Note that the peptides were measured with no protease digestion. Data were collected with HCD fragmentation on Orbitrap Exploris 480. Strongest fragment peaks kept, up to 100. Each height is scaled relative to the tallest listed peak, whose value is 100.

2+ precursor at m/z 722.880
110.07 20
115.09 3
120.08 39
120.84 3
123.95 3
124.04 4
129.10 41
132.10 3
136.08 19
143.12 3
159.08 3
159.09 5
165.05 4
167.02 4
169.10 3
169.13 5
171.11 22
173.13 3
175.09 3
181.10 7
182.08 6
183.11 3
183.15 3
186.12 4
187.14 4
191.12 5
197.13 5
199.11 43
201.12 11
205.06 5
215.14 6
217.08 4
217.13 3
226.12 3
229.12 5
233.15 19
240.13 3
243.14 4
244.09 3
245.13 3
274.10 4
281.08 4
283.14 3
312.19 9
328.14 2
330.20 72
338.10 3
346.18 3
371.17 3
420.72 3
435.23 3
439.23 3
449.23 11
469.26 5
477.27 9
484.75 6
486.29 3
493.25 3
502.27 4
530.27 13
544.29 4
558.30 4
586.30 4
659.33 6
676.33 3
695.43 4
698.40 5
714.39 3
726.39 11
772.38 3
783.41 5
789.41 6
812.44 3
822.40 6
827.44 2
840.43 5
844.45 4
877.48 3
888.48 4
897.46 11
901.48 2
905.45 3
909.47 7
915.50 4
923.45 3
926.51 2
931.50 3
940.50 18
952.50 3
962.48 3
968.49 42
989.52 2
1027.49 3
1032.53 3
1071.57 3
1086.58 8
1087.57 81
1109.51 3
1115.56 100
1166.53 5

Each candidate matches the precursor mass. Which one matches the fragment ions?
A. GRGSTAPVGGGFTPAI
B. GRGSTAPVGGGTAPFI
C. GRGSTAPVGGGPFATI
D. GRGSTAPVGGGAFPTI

Option D. Matched b and y ions: 10 for A, 10 for B, 11 for C and 15 for D.

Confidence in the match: 99%
Fragment ions:
ion	m/z
imm F	120.08
y1	132.10
AP internal	169.10
PV-CO internal	169.13
PT-CO internal	171.11
PT-H2O internal	181.10
PV internal	197.13
PT internal	199.11
y2-H2O	215.14
FP-CO internal	217.13
y2	233.15
FP internal	245.13
y3-H2O	312.19
y3	330.20
FPT internal	346.18
b10²⁺	420.72
b11²⁺	449.23
y4	477.27
b12²⁺	484.75
a6	502.27
b6	530.27
b8	726.39
b9	783.41
a10	812.44
b10	840.43
b11	897.46
y10	915.50
a12	940.50
b12	968.49
a13	1087.57
b13	1115.56